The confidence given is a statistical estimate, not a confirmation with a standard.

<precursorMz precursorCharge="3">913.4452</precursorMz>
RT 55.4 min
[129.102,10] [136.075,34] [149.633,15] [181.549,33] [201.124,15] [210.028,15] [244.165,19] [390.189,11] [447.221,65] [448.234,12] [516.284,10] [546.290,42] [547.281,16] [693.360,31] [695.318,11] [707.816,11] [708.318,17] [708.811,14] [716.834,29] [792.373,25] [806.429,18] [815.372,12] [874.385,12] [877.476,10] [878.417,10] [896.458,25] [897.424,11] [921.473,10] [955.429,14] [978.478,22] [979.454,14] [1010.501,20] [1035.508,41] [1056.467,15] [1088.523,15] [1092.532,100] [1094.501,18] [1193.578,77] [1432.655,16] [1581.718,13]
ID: ISNSR(+0.98)HTVNYGSDLTGGGDLFVGNEK
ID confidence: 0.70
Not ruled out: ISN(+0.98)SRHTVNYGSDLTGGGDLFVGNEK (0.15); ISNSRHTVN(+0.98)YGSDLTGGGDLFVGNEK (0.05)
These differ only in where the modification sits.
Source protein: Keratin, type I cytoskeletal 20 (KRT20, P35900)
Residues: 46-71
Taxon: Homo sapiens
Observed mass: 2737.314 Da
Fragment annotation (first sequence):
[129.102,10][y1-H2O] [136.075,34][imm. Y] [149.633,15][none] [181.549,33][none] [201.124,15][b2] [210.028,15][none] [244.165,19][none] [390.189,11][b7-H2O++] [447.221,65][y4] [448.234,12][none] [516.284,10][none] [546.290,42][y5] [547.281,16][none] [693.360,31][y6] [695.318,11][none] [707.816,11][b13-H2O++] [708.318,17][b13-NH3++] [708.811,14][none] [716.834,29][b13++] [792.373,25][none] [806.429,18][y7] [815.372,12][b15-NH3++] [874.385,12][none] [877.476,10][none] [878.417,10][none] [896.458,25][b8] [897.424,11][none] [921.473,10][y8] [955.429,14][none] [978.478,22][y9] [979.454,14][none] [1010.501,20][b9] [1035.508,41][y10] [1056.467,15][none] [1088.523,15][none] [1092.532,100][y11] [1094.501,18][none] [1193.578,77][y12] [1432.655,16][b13] [1581.718,13][none]

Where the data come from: This sample is of Homo sapiens origin. The enzyme used for digestion was trypsin. Recorded with HCD fragmentation (instrument: Orbitrap Eclipse).